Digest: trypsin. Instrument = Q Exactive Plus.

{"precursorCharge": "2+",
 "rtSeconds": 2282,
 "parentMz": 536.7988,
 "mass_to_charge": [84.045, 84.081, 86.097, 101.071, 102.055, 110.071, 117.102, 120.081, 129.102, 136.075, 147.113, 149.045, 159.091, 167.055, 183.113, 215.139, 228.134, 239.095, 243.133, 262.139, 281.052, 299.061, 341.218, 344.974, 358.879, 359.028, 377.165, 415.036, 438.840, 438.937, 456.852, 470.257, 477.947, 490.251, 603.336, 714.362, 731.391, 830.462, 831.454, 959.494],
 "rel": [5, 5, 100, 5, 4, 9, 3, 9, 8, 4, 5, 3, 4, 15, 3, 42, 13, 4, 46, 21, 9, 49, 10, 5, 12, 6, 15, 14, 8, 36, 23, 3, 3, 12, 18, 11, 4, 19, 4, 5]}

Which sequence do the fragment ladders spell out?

The precursor at m/z 536.7988, charge 2+, has a neutral mass of 1071.583 Da.

The y ladder begins at 19.018 (water plus a proton) and is read from the C-terminus:
y1 147.113: +128.095 = K
y2 262.139: +115.026 = D
y3 377.165: +115.026 = D
y4 490.251: +113.086 = L/I
y5 603.336: +113.085 = L/I
y6 731.391: +128.055 = Q
y7 830.462: +99.071 = V
y8 959.494: +129.032 = E
MH+ exceeds the last y ion by 113.10, corresponding to L/I

b series read N-terminus first; origin at a proton (1.007):
b2 243.133: +242.126 = a gap that may be E + L/I, or K + N (this step gives no order)
b4 470.257: +227.124 = a gap that may be A + R, or L/I + N, or Q + V (this step gives no order)

Peptide match LEVQLIDDK; calc. mass 1071.581 Da. Note that the steps do not separate L from I.

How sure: 99%
Peak assignments: y1 = 147.113, y2 = 262.139, y3 = 377.165, y4 = 490.251, y5 = 603.336, y6 = 731.391, y7 = 830.462, y8 = 959.494, b2 = 243.133, b4 = 470.257, y1-H2O = 129.102, y6-NH3 = 714.362, a2 = 215.139, int. VQ = 228.134, int. VQL = 341.218, imm(E-H2O) = 84.045, imm(K-NH3) = 84.081, imm(L/I) = 86.097, imm(Q) = 101.071, imm(E) = 102.055